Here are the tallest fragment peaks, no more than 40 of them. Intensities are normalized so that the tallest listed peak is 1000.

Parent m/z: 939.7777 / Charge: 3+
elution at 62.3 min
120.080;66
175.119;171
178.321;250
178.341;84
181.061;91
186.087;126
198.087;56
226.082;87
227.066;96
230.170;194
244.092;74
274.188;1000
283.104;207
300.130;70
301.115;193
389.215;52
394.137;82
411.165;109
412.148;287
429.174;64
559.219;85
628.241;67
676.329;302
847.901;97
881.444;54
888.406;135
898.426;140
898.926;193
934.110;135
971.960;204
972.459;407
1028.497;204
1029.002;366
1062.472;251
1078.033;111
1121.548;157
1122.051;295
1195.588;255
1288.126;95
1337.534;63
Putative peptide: QDGQFSVLFTK(tmt)C(cam)DSSPDSAEDVR (prob. 99%)
Chemical formula: C116[13C]4H186N31[15N]O44S; Matched intensity: 84%; Cleavages seen: 16 of 22; Protein: Alpha-2-HS-glycoprotein (AHSG, P12763); Protein positions: 121-143; Neutral mass: 2816.311 Da; Order taken from the database: Q1-D2, C12-D13, P16-D17, S18-E20
Ions assigned:
120.080;66 immonium F
175.119;171 y1
178.321;250 unassigned
178.341;84 unassigned
181.061;91 unassigned
186.087;126 int(GQ)
198.087;56 unassigned
226.082;87 b2-H2O
227.066;96 b2-NH3
230.170;194 tag ion
244.092;74 b2
274.188;1000 y2
283.104;207 b3-H2O
300.130;70 unassigned
301.115;193 b3
389.215;52 y3
394.137;82 unassigned
411.165;109 b4-H2O
412.148;287 b4-NH3
429.174;64 b4
559.219;85 b5-NH3
628.241;67 unassigned
676.329;302 y6
847.901;97 y13²⁺
881.444;54 unassigned
888.406;135 y8
898.426;140 y14²⁺
898.926;193 y14²⁺ 13C
934.110;135 p-NH3³⁺
971.960;204 y15²⁺
972.459;407 y15²⁺ 13C
1028.497;204 y16²⁺
1029.002;366 y16²⁺ 13C
1062.472;251 y10
1078.033;111 y17²⁺
1121.548;157 y18²⁺
1122.051;295 y18²⁺ 13C
1195.588;255 unassigned
1288.126;95 unassigned
1337.534;63 y12

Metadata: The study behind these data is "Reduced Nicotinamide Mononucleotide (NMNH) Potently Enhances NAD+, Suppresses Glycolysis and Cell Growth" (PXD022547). The sample is from Homo sapiens. Experimental condition: material: cultured cells. Digest: trypsin. Mass spectrometer Orbitrap Fusion Lumos, fragmentation HCD.